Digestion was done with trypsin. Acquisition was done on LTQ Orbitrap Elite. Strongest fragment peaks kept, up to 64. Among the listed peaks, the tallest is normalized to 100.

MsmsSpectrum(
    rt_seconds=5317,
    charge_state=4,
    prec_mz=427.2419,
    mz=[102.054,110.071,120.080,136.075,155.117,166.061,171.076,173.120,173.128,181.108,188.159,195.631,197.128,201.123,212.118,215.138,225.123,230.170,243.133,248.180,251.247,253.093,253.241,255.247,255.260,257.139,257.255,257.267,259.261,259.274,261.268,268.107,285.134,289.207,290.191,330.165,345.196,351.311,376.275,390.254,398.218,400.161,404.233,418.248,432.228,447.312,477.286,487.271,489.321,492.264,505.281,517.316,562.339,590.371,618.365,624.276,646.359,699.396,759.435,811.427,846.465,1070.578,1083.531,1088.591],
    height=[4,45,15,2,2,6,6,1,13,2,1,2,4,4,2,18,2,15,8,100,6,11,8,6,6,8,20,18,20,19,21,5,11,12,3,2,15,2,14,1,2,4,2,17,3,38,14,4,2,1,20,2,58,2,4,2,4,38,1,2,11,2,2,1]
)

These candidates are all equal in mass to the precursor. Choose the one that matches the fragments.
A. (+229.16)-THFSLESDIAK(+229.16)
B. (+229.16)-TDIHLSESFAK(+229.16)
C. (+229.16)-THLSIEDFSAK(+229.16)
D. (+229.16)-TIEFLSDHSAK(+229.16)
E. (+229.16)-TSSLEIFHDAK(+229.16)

Answer: E, (+229.16)-TSSLEIFHDAK(+229.16).

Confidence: 99%
Peak labels:
| m/z | ion |
|---|---|
| 376.275 | y1 |
| 447.312 | y2 |
| 562.339 | y3 |
| 699.396 | y4 |
| 846.465 | y5 |
| 1088.591 | y7 |
| 418.248 | b2 |
| 505.281 | b3 |
| 618.365 | b4 |
| 1070.578 | y7-H2O |
| 487.271 | b3-H2O |
| 390.254 | a2 |
| 477.286 | a3 |
| 590.371 | a4 |
| 173.128 | int. SL-CO |
| 201.123 | int. SL |
| 215.138 | int. LE-CO |
| 225.123 | int. LE-H2O |
| 243.133 | int. LE |
| 253.093 | int. HD |
| 257.139 | int. FH-CO |
| 285.134 | int. FH |
| 330.165 | int. SLE |
| 398.218 | int. IFH |
| 400.161 | int. FHD |
| 102.054 | immonium E |
| 110.071 | immonium H |
| 120.080 | immonium F |
| 230.170 | whole tag |